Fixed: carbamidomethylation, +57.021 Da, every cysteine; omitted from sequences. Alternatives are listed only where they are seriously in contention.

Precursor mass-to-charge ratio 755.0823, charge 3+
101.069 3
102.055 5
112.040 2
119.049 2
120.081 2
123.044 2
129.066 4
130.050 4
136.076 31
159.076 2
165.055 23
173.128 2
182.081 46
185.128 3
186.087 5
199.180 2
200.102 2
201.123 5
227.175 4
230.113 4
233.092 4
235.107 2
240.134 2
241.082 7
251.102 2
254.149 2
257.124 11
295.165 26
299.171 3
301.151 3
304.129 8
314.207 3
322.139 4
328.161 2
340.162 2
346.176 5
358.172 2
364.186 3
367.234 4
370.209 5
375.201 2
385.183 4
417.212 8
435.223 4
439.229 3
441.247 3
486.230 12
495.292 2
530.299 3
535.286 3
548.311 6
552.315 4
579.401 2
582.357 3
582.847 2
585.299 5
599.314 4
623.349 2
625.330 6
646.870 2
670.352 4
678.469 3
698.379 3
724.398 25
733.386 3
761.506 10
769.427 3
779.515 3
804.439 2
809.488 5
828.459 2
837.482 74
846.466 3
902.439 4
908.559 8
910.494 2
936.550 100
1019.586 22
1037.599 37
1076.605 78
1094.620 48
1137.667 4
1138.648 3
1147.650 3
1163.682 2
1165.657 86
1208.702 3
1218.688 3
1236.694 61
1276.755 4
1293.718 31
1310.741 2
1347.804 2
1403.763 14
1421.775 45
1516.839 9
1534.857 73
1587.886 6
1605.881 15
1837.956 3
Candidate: [+42.0106]-SEPIRVLVTGAAGQIAYSLLY (0.99)
Mods: acetylation on the N-terminus
Elemental formula: C104H167N25O31
Explained intensity: 85%
From protein: Malate dehydrogenase, cytoplasmic (Mdh1, P14152)
Protein's organism: Mus musculus
Order not fixed by the main ion series: E2-R5, Y17-L19
Ions assigned: 102.06 [a1] | 129.07 [internal-GA] | 130.05 [b1] | 136.08 [imm. Y] | 159.08 [internal-TG] | 173.13 [internal-VT-CO] | 182.08 [y1] | 185.13 [internal-IA] | 186.09 [internal-GQ] | 199.18 [internal-LL-CO] | 200.10 [internal-GAA] | 201.12 [internal-VT] | 227.18 [internal-LL] | 230.11 [internal-TGA] | 233.09 [internal-YS-H2O] | 235.11 [internal-AY] | 241.08 [b2-H2O] | 251.10 [internal-YS] | 257.12 [internal-AGQ] | 295.17 [y2] | 299.17 [internal-GQI] | 301.15 [internal-TGAA] | 304.13 [internal-AYS-H2O] | 314.21 [internal-LVT] | 322.14 [internal-AYS] | 328.16 [internal-AAGQ] | 346.18 [internal-YSL-H2O] | 364.19 [internal-YSL] | 370.21 [internal-AGQI] | 435.22 [internal-IAYS] | 579.40 [internal-PIRVL] | 625.33 [b5] | 678.47 [internal-PIRVLV] | 724.40 [b6] | 809.49 [a7] | 837.48 [b7] | 908.56 [a8] | 936.55 [b8] | 1019.59 [b9-H2O] | 1037.60 [b9] | 1076.61 [b10-H2O] | 1094.62 [b10] | 1137.67 [a11] | 1147.65 [b11-H2O] | 1165.66 [b11] | 1208.70 [a12] | 1218.69 [b12-H2O] | 1236.69 [b12] | 1293.72 [b13] | 1403.76 [b14-H2O] | 1421.78 [b14] | 1516.84 [b15-H2O] | 1534.86 [b15] | 1587.89 [b16-H2O] | 1605.88 [b16]

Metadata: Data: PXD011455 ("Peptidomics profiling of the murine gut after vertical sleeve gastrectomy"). Material from Mus musculus was analysed. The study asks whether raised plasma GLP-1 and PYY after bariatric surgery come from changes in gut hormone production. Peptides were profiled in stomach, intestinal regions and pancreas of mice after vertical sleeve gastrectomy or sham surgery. Sample details: extract: 80% acetonitrile supernatant, HLB solid phase extraction, reduced and alkylated peptides. The peptides under study were measured in the absence of a protease digestion step. Measured on Q Exactive.